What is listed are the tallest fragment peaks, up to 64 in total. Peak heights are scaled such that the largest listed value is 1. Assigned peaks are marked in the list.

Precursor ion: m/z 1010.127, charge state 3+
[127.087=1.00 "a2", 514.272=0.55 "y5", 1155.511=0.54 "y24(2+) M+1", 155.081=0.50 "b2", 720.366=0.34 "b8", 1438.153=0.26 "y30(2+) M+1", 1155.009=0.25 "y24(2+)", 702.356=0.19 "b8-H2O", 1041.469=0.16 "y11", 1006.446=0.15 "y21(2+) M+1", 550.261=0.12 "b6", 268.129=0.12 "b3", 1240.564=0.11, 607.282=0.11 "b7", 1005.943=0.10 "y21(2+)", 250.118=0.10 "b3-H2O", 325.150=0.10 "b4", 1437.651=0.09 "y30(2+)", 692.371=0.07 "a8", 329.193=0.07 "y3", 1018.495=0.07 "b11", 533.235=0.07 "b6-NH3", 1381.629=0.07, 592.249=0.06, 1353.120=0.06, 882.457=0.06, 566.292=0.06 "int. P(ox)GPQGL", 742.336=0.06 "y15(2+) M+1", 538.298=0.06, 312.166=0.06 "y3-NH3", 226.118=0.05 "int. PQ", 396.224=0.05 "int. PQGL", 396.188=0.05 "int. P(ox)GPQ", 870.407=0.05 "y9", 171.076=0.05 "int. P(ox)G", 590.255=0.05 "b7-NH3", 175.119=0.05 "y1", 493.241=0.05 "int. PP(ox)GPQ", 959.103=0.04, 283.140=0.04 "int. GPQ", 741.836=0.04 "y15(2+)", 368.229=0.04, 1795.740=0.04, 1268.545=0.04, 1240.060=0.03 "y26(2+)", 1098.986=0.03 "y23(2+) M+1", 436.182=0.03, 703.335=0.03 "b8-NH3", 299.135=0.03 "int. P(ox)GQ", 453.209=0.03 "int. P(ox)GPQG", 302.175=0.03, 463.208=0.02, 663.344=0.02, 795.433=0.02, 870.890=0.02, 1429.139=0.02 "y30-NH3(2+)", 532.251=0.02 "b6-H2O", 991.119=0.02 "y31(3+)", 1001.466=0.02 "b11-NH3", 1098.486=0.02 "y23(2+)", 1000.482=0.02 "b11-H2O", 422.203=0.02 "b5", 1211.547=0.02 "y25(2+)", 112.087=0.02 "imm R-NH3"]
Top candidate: GPP(ox)GPQGLP(ox)GQP(ox)GTAGEP(ox)GRDGNPGSDGQPGR (40%) / other (60%)

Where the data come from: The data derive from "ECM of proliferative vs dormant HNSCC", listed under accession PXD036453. Organisms in this study: Homo sapiens and Mus musculus. The study characterizes the extracellular matrix composition of proliferative versus dormant head and neck squamous cell carcinoma (HEp3) xenografts to identify ECM niche components that instruct tumor cell dormancy. Tumors were decellularized to enrich insoluble ECM proteins, which were analysed by label-free proteomics. Sample conditions: strain: HEp3; material: tumor xenograft; health: head and neck squamous cell carcinoma; tumor state: proliferative; extract: decellularized ECM-enriched insoluble fraction. Protease used: trypsin. Instrument used: LTQ Orbitrap Velos.